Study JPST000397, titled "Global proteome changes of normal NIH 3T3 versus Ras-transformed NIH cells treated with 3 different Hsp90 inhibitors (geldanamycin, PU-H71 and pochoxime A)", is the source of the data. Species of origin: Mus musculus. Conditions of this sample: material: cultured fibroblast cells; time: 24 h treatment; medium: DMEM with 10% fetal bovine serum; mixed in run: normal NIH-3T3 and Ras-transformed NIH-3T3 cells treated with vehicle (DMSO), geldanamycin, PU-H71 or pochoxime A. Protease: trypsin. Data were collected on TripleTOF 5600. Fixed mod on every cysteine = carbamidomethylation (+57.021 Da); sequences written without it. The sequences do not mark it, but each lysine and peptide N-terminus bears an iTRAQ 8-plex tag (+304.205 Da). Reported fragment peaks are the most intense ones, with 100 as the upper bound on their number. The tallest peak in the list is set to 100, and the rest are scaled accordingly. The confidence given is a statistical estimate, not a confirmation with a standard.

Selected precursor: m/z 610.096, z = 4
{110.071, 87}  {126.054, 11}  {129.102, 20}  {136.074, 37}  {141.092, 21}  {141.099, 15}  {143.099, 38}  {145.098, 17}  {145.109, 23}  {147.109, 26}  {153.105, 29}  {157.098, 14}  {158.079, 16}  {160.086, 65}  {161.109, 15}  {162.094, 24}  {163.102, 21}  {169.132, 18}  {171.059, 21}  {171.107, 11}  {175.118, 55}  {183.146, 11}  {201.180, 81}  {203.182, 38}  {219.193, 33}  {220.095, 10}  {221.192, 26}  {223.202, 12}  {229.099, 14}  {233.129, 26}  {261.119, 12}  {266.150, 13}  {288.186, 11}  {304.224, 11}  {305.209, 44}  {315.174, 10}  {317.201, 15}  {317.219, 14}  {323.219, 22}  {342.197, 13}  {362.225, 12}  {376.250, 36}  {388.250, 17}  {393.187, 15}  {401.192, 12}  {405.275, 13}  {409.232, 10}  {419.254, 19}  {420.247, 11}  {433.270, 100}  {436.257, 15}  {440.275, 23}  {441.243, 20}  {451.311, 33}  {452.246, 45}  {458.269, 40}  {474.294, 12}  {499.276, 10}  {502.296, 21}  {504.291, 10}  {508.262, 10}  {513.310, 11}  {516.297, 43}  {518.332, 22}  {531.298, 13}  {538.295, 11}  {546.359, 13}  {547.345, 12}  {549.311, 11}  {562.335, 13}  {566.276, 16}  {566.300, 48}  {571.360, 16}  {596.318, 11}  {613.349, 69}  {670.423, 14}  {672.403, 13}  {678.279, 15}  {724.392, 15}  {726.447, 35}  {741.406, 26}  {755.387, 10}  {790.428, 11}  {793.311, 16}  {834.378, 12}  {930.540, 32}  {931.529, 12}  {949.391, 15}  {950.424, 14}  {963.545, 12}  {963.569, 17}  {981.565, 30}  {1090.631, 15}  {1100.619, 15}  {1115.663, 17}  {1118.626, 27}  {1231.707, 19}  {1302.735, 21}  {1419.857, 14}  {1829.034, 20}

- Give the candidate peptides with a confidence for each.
  AGPPVPASHIAPTPVQPPMIR - firm

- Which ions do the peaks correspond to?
  110.071: immonium H; 175.118: y1; 376.250: b1; 393.187: int PASH; 405.275: a2; 433.270: b2; 452.246: int PVPAS; 499.276: y4-NH3; 516.297: y4; 596.318: y5-NH3; 613.349: y5; 726.447: b5; 741.406: y6; 963.545: b8-H2O; 981.565: b8; 1090.631: a9; 1100.619: b9-H2O; 1118.626: b9; 1231.707: b10; 1302.735: b11

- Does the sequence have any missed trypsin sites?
  Missed cleavages: none.

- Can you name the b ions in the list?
  b1, b2, b5, b8, b9, b10 and b11.

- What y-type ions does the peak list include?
  y1, y4, y5 and y6.